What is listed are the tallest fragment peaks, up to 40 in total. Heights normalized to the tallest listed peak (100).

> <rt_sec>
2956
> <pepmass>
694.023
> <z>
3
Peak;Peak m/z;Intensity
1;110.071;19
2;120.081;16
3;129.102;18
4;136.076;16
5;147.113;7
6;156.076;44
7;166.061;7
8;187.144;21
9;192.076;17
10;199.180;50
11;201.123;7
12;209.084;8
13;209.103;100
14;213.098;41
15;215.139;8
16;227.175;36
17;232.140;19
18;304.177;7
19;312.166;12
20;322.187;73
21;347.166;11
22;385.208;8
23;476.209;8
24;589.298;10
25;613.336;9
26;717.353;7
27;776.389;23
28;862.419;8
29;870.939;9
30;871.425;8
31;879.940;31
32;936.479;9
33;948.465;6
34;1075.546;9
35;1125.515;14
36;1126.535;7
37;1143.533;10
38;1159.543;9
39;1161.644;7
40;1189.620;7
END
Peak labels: [(209.103, "b2"), (322.187, "b3"), (156.076, "y1"), (213.098, "y2"), (879.940, "y16^2"), (776.389, "y7"), (110.071, "immonium H"), (136.076, "immonium Y"), (312.166, "y3"), (1075.546, "y9"), (936.479, "y17^2"), (870.939, "y16-H2O^2"), (871.425, "y16-NH3^2"), (385.208, "internal PTSV"), (304.177, "b3-H2O"), (201.123, "internal SL")]
Candidate peptides:
1. AHLPTSVNANGK(+114.04)YTSLVGH: probable
Modified residues: a diglycine remnant of ubiquitin on K12
Elemental formula: C90H142N28O29
Monoisotopic mass: 2079.0498 Da
Neutral mass: 2079.047 Da
Specificity: one end was not made by the enzyme
Residues the ladder does not order: A1-H2, P4-N10, G11-K12, Y13-L16

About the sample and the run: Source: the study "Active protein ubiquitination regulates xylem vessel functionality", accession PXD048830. Sample: Arabidopsis thaliana. Proteolysis was carried out with trypsin. MS2 spectra: HCD, acquired on Q Exactive Plus.